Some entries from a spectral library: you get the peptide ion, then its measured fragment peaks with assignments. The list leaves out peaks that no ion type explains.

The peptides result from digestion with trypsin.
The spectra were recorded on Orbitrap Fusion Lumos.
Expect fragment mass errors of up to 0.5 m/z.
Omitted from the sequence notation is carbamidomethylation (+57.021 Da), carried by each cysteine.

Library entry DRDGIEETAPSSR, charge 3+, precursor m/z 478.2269
175.19 [6] (y1)
223.69 [15] (y4 2+)
349.18 [7] (y3)
428.26 [7] (y4-H2O)
429.28 [11] (y4-NH3)
444.37 [15] (b4)
446.28 [100] (y4)
517.29 [18] (y5)
557.29 [37] (b5)
618.37 [28] (y6)
686.30 [40] (b6)
747.40 [10] (y7)
815.39 [29] (b7)
898.43 [24] (b8-H2O)
916.45 [15] (b8)
987.54 [8] (b9)
Reliability: confident